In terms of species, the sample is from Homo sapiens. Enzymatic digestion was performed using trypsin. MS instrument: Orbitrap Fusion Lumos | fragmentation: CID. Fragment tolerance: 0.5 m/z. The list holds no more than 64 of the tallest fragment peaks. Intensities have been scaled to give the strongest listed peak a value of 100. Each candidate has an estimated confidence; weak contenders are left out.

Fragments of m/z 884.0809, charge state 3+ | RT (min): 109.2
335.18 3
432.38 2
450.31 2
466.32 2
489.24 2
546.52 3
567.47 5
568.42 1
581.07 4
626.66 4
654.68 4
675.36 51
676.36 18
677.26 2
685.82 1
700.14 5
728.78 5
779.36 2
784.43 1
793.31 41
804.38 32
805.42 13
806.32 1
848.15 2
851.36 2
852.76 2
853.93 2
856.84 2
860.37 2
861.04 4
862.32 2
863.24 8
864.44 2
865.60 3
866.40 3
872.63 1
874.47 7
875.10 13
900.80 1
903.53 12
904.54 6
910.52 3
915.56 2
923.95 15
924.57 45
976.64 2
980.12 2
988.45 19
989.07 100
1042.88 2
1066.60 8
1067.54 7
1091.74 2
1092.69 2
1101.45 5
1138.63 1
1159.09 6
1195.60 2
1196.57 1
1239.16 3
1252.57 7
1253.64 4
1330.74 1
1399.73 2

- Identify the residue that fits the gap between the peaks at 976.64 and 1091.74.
  The interval measures 115.10 and matches aspartate (D), residue mass 115.03.

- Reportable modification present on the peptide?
  Reportable modification: yes; a TMT 6/10/11-plex tag on the N-terminus, carbamidomethylation on C9 and carbamidomethylation on C19.

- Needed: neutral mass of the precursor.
  From (m/z − 1.00728) × 3 we get 2649.221 Da.

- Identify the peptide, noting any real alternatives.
  (+229.16)-HVTPAQIDC(+57.02)FGEYVEPQDC(+57.02)R - 99%

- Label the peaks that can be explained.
  335.18: y2, 675.36: y5, 804.38: y6, 903.53: y7, 1066.60: y8, 1252.57: y10, 1399.73: y11, 567.47: b3, 976.64: b7, 1091.74: b8, 546.52: b8^2+, 793.31: b12^2+, 874.47: b13^2+, 923.95: b14^2+, 988.45: b15^2+, 865.60: b13-18^2+, 568.42: b3 isotope, 676.36: y5 isotope, 805.42: y6 isotope, 904.54: y7 isotope, 1067.54: y8 isotope, 1253.64: y10 isotope

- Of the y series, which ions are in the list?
  y2, y5, y6, y7, y8, y10 and y11.

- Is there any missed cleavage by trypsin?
  None present.

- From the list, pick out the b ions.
  b3, b7, b8, b12, b13, b14 and b15.

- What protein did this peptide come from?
  Zinc finger and SCAN domain-containing protein 25 (ZSCAN25, Q6NSZ9), residues 246 to 265.